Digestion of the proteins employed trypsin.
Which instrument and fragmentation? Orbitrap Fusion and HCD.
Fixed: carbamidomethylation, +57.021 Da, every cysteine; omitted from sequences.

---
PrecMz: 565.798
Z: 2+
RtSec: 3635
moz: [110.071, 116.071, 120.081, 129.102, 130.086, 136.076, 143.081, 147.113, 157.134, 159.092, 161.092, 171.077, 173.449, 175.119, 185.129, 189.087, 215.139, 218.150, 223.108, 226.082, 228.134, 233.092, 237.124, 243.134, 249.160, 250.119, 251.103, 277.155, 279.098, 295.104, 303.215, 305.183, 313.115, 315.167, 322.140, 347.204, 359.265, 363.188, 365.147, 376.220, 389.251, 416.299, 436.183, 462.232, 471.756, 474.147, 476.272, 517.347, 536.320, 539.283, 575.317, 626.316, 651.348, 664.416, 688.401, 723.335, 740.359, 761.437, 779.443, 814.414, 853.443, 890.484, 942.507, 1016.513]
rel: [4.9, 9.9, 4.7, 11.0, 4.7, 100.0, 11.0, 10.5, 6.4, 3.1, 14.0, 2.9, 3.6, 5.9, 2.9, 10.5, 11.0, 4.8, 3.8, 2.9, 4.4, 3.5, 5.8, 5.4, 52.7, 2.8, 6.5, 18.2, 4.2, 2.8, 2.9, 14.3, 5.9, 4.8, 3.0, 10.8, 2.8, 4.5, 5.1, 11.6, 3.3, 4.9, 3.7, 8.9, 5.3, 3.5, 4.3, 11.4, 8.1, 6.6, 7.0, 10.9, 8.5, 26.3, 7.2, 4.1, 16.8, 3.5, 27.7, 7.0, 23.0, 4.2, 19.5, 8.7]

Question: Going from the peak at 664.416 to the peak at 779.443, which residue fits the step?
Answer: The residue matching the gap of 115.027 is aspartate (D), residue mass 115.027.

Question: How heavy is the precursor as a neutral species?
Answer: That works out to 1129.581 Da: (m/z − 1.00728) × 2.

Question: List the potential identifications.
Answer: STYDFTLRK
Posterior probability: 0.99

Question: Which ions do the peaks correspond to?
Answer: 120.081 = F immonium | 129.102 = y1-H2O | 130.086 = y1-NH3 | 136.076 = Y immonium | 147.113 = y1 | 161.092 = a2 | 171.077 = b2-H2O | 189.087 = b2 | 303.215 = y2 | 416.299 = y3 | 471.756 = y7 2+ | 517.347 = y4 | 664.416 = y5 | 761.437 = y6-H2O | 779.443 = y6 | 942.507 = y7

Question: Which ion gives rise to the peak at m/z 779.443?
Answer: For m/z 779.443, the assignment is y6: the last 6 residues (DFTLRK), charge 1+.